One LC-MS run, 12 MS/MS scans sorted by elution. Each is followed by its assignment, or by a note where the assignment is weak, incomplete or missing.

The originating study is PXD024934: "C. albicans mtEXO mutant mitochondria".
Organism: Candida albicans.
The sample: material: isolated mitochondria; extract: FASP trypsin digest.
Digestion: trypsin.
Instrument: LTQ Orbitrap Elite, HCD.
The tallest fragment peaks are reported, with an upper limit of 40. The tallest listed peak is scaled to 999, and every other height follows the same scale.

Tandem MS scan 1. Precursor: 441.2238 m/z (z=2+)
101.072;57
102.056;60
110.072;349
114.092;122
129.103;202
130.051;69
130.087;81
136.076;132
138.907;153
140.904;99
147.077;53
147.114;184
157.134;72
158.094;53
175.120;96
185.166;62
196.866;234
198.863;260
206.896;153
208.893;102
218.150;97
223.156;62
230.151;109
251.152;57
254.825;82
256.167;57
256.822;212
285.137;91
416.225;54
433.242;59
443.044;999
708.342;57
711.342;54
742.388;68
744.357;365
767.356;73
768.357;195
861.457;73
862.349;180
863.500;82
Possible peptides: {"IGDYTNAK": "strong, 90%"}
Calculated mass: 880.4290 Da | Precursor mass error: +4.5 ppm | Intensity explained: 17% | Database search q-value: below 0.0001 | From protein: Mitochondrial fission 1 protein (FIS1, Q5AFF7) | Precursor neutral mass: 880.433 Da | Order not shown by the fragments: G2-Y4, T5-N6
Fragment ions: 147.114 = y(1) | 218.150 = y(2) | 433.242 = y(4) | 768.357 = y(7) | 129.103 = y(1)-18 | 130.087 = y(1)-17 | 136.076 = imm. Y

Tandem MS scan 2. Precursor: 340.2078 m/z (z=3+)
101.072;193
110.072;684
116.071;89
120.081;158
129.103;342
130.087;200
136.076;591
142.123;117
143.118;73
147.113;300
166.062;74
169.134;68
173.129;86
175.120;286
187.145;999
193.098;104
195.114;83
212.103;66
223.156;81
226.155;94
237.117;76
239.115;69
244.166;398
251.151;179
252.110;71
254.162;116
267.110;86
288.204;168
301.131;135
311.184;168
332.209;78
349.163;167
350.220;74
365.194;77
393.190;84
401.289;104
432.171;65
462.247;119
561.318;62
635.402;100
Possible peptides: {"TIPNHLVPK": "strong, 90%"}
Calculated mass: 1017.5971 Da | Precursor mass error: +4.4 ppm | Intensity explained: 50% | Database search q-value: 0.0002 | From protein: FG-nucleoporin (CAALFM_C403850WA, A0A1D8PLY0) | Precursor neutral mass: 1017.602 Da | Order not shown by the fragments: T1-V7
Fragment ions: 147.113 = y(1) | 244.166 = y(2) | 129.103 = y(1)-18 | 130.087 = y(1)-17 | 226.155 = y(2)-18 | 187.145 = a(2) | 349.163 = internal PNH | 350.220 = internal HLV | 365.194 = internal NHL | 462.247 = internal IPNH | 561.318 = internal PNHLV | 110.072 = imm. H

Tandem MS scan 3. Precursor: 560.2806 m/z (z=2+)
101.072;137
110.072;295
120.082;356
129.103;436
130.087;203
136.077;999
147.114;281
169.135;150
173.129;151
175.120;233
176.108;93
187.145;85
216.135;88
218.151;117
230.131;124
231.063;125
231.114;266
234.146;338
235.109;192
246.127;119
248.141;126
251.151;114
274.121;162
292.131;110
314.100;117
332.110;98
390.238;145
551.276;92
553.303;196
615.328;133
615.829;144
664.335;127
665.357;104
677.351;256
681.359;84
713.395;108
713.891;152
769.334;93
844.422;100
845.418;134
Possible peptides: {"QFYQYGVSK": "very strong, 99%"}
Calculated mass: 1118.5397 Da | Precursor mass error: +6.2 ppm | Intensity explained: 53% | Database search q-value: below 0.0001 | From protein: DUF1682 family protein (CAALFM_C207010WA, A0A1D8PHU4) | Precursor neutral mass: 1118.547 Da | Order not shown by the fragments: Q1-F2, G6-V7
Fragment ions: 147.114 = y(1) | 234.146 = y(2) | 390.238 = y(4) | 553.303 = y(5) | 681.359 = y(6) | 844.422 = y(7) | 129.103 = y(1)-18 | 130.087 = y(1)-17 | 216.135 = y(2)-18 | 664.335 = y(6)-17 | 769.334 = b(6)-18 | 101.072 = a(1) | 248.141 = a(2) | 551.276 = precursor-18^2+ | 292.131 = internal YQ | 120.082 = imm. F | 136.077 = imm. Y

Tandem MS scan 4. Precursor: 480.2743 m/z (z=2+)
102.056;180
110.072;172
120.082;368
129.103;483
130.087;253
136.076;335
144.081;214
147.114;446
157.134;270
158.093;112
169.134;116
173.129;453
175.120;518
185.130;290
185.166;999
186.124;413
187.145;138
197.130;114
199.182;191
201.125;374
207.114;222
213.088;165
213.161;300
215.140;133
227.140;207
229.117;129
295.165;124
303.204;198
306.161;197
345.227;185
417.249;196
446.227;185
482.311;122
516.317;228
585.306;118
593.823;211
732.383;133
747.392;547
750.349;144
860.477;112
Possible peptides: {"VLSIEDGVK": "very strong, 98%"}
Calculated mass: 958.5335 Da | Precursor mass error: +0.6 ppm | Intensity explained: 34% | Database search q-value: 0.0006 | From protein: Ras-related protein RSR1 (RSR1, P52498) | Precursor neutral mass: 958.534 Da | Order not shown by the fragments: S3-D6, G7-V8
Fragment ions: 147.114 = y(1) | 303.204 = y(3) | 747.392 = y(7) | 860.477 = y(8) | 213.161 = b(2) | 129.103 = y(1)-18 | 130.087 = y(1)-17 | 185.166 = a(2) | 102.056 = imm. E

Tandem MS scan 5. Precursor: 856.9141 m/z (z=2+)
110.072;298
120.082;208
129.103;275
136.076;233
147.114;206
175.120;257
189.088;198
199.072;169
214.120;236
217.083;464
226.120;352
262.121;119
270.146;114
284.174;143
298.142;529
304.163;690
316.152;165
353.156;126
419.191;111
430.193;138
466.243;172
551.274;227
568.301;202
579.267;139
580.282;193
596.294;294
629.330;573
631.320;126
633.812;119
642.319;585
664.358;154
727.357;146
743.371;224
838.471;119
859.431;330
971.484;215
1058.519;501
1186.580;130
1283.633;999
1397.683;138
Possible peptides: {"DTVNPQSDLNPLDER": "very strong, 99%"}
Calculated mass: 1711.8013 Da | Precursor mass error: +7.2 ppm | Intensity explained: 64% | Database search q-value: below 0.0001 | From protein: Large ribosomal subunit protein bL32m (CAALFM_CR04580WA, Q5A6K5) | Precursor neutral mass: 1711.814 Da | Order not shown by the fragments: D1-T2, D8-L9, P11-L12
Fragment ions: 175.120 = y(1) | 304.163 = y(2) | 419.191 = y(3) | 629.330 = y(5) | 743.371 = y(6) | 971.484 = y(8) | 1058.519 = y(9) | 1186.580 = y(10) | 1283.633 = y(11) | 642.319 = y(11)^2+ | 1397.683 = y(12) | 217.083 = b(2) | 316.152 = b(3) | 430.193 = b(4) | 633.812 = y(11)-17^2+ | 199.072 = b(2)-18 | 298.142 = b(3)-18 | 189.088 = a(2) | 214.120 = internal VN | 226.120 = internal PQ

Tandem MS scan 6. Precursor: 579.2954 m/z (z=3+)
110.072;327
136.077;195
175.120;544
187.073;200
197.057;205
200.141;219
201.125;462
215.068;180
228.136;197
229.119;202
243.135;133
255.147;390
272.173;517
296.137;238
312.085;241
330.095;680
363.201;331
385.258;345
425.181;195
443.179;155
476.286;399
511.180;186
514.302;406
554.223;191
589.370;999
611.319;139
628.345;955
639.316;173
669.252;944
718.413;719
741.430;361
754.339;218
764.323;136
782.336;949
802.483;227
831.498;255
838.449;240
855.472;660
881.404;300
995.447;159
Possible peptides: {"SAHEEDLVNLNELPR": "very strong, 99%"}
Calculated mass: 1734.8537 Da | Precursor mass error: +6.2 ppm | Intensity explained: 66% | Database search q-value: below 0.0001 | From protein: NADH dehydrogenase [ubiquinone] iron-sulfur protein 3, mitochondrial (ALI1, A0A1D8PJ73) | Precursor neutral mass: 1734.864 Da | Order not shown by the fragments: S1-H3
Fragment ions: 175.120 = y(1) | 272.173 = y(2) | 385.258 = y(3) | 514.302 = y(4) | 628.345 = y(5) | 741.430 = y(6) | 855.472 = y(7) | 296.137 = b(3) | 425.181 = b(4) | 554.223 = b(5) | 669.252 = b(6) | 782.336 = b(7) | 881.404 = b(8) | 995.447 = b(9) | 255.147 = y(2)-17 | 611.319 = y(5)-17 | 838.449 = y(7)-17 | 764.323 = b(7)-18 | 754.339 = a(7) | 200.141 = internal NL-28 | 201.125 = internal DL-28 | 228.136 = internal NL | 229.119 = internal DL | 243.135 = internal EL | 511.180 = internal HEED | 110.072 = imm. H

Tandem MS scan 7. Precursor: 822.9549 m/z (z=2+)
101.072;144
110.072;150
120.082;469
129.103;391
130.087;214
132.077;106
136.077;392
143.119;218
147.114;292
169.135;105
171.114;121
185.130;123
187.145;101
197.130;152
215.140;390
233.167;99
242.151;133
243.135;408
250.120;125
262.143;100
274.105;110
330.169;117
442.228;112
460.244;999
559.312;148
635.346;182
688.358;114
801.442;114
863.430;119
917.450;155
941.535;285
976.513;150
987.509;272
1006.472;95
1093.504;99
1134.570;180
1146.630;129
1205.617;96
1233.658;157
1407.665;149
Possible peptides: {"GLIQSGILNNPEYVK": "very strong, 99%"}
Calculated mass: 1643.8883 Da | Precursor mass error: +4.2 ppm | Intensity explained: 31% | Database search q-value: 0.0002 | From protein: General negative regulator of transcription subunit 1 (CDC39, A0A1D8PQD2) | Precursor neutral mass: 1643.895 Da | Order not shown by the fragments: G1-L2, I3-Q4, G6-I7, P11-V14
Fragment ions: 147.114 = y(1) | 635.346 = y(5) | 863.430 = y(7) | 976.513 = y(8) | 1146.630 = y(10) | 1233.658 = y(11) | 171.114 = b(2) | 129.103 = y(1)-18 | 130.087 = y(1)-17 | 143.119 = a(2) | 101.072 = imm. Q | 136.077 = imm. Y

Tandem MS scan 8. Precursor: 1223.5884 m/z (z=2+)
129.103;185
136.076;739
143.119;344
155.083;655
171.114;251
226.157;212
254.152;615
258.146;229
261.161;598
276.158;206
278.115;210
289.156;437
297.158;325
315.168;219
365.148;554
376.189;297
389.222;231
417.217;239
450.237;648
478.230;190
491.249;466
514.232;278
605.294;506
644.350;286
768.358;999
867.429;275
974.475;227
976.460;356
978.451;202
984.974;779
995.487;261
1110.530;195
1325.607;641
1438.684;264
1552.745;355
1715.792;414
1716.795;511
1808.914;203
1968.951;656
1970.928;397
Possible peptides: {"GISGYPGVYNLTNDQVYNSQEK": "very strong, 99%"}
Calculated mass: 2445.1448 Da | Precursor mass error: +7.1 ppm | Intensity explained: 79% | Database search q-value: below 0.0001 | From protein: Mitochondrial aspartate-glutamate transporter AGC1 (AGC1, Q5AL11) | Precursor neutral mass: 2445.162 Da | Order not shown by the fragments: G1-I2, P6-V8, T12-D14, S19-Q20, E21-K22
Fragment ions: 276.158 = y(2) | 491.249 = y(4) | 605.294 = y(5) | 768.358 = y(6) | 867.429 = y(7) | 995.487 = y(8) | 1325.607 = y(11) | 1438.684 = y(12) | 1552.745 = y(13) | 1715.792 = y(14) | 1968.951 = y(17) | 984.974 = y(17)^2+ | 171.114 = b(2) | 258.146 = b(3) | 315.168 = b(4) | 478.230 = b(5) | 129.103 = y(1)-18 | 978.451 = y(8)-17 | 976.460 = y(17)-17^2+ | 297.158 = b(4)-18 | 143.119 = a(2) | 450.237 = a(5) | 155.083 = internal PG | 254.152 = internal PGV | 278.115 = internal YN | 365.148 = internal YNS | 417.217 = internal YPGV | 136.076 = imm. Y | 1716.795 = y(14) isotope

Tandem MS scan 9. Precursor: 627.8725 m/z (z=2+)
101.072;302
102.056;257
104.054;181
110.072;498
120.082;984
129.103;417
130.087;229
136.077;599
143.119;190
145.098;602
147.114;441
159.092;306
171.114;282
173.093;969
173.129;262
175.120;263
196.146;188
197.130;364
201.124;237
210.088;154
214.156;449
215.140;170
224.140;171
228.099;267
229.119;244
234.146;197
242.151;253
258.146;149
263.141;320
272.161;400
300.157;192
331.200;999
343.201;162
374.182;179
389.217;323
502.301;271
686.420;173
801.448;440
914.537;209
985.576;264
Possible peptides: {"QLLVDLEIPSK": "very strong, 99%"}
Calculated mass: 1253.7231 Da | Precursor mass error: +5.8 ppm | Intensity explained: 31% | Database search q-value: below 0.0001 | From protein: Bifunctional AAA family ATPase chaperone/translocase (CAALFM_CR05970CA, Q5A283) | Precursor neutral mass: 1253.730 Da | Order not shown by the fragments: Q1-L2, L3-V4, D5-I8
Fragment ions: 147.114 = y(1) | 234.146 = y(2) | 331.200 = y(3) | 801.448 = y(7) | 242.151 = b(2) | 129.103 = y(1)-18 | 130.087 = y(1)-17 | 224.140 = b(2)-18 | 101.072 = a(1) | 214.156 = a(2) | 102.056 = imm. E
Another precursor seems to contribute: TAVALDAILNQK, charge 2, m/z 628.87; its peaks: 173.093 = b(2) | 272.161 = b(3) | 343.201 = b(4) | 389.217 = y(3) | 502.301 = y(4) | 686.420 = y(6) | 914.537 = y(8) | 985.576 = y(9)

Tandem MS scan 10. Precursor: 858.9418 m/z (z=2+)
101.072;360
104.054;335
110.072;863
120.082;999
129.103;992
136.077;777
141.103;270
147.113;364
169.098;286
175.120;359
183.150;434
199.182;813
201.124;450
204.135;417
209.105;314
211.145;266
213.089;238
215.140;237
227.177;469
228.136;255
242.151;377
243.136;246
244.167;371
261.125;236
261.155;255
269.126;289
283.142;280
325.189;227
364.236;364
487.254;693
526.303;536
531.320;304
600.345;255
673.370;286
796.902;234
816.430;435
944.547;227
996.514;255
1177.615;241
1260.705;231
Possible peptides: {"IDDPANFANLSLELGK": "weak, 60%"}
Precursor neutral mass: 1715.869 Da
Fragment ions: 147.113 = y(1) | 204.135 = y(2) | 944.547 = y(9) | 129.103 = y(1)-18 | 201.124 = a(2) | 120.082 = imm. F

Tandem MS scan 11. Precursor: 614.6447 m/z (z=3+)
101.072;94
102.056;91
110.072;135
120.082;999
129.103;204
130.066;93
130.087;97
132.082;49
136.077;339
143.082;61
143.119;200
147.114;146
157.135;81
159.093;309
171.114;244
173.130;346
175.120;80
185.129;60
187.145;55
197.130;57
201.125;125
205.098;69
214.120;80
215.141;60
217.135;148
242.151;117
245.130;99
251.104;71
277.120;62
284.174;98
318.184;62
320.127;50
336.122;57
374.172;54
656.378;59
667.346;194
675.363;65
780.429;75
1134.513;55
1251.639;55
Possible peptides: {"TVGDFELNWITQQYK": "strong, 90%"}
Calculated mass: 1840.8996 Da | Precursor mass error: +6.9 ppm | Intensity explained: 61% | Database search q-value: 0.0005 | From protein: Sphingosine N-acyltransferase (LAG1, Q5A879) | Precursor neutral mass: 1840.912 Da | Order not shown by the fragments: T1-V2, G3-W9, T11-Y14
Fragment ions: 147.114 = y(1) | 667.346 = y(5) | 780.429 = y(6) | 201.125 = b(2) | 129.103 = y(1)-18 | 130.087 = y(1)-17 | 173.130 = a(2) | 187.145 = internal IT-28 | 197.130 = internal IT-18 | 215.141 = internal IT | 277.120 = internal FE | 320.127 = internal GDF | 101.072 = imm. Q | 102.056 = imm. E | 120.082 = imm. F | 136.077 = imm. Y | 159.093 = imm. W

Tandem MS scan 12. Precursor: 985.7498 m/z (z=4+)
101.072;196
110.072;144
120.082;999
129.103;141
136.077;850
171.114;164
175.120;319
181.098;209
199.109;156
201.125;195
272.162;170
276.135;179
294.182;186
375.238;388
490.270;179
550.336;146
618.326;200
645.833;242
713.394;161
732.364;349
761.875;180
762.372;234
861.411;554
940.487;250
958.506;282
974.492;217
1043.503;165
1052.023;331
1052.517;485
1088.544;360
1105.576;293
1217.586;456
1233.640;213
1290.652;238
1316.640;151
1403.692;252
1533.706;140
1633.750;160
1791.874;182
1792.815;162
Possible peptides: {"VLSHLYSSAFQGYSLALPTLGTTESVENLENQDSLR": "very strong, 99%"}
Calculated mass: 3938.9538 Da | Precursor mass error: +4.1 ppm | Intensity explained: 93% | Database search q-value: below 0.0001 | From protein: Cytochrome b-c1 complex reductase subunit, mitochondrial (COR1, A0A1D8PP59) | Precursor neutral mass: 3938.970 Da | Order not shown by the fragments: V1-L5, S7-A9, Y13-L17, P18-L20, G21-E24, S34-L35
Fragment ions: 175.120 = y(1) | 375.238 = y(3) | 490.270 = y(4) | 618.326 = y(5) | 732.364 = y(6) | 861.411 = y(7) | 974.492 = y(8) | 1088.544 = y(9) | 1217.586 = y(10) | 1316.640 = y(11) | 1403.692 = y(12) | 1791.874 = y(16) | 1052.023 = y(19)^2+ | 550.336 = b(5) | 713.394 = b(6) | 958.506 = b(9) | 1105.576 = b(10) | 1233.640 = b(11) | 1290.652 = b(12) | 645.833 = b(12)^2+ | 1043.503 = y(19)-17^2+ | 940.487 = b(9)-18 | 761.875 = b(14)-18^2+ | 762.372 = b(14)-17^2+ | 171.114 = internal LG | 181.098 = internal PT-18 | 199.109 = internal PT | 201.125 = internal LS | 272.162 = internal SLA | 276.135 = internal FQ | 101.072 = imm. Q | 110.072 = imm. H | 120.082 = imm. F | 136.077 = imm. Y | 1052.517 = y(19)^2+ isotope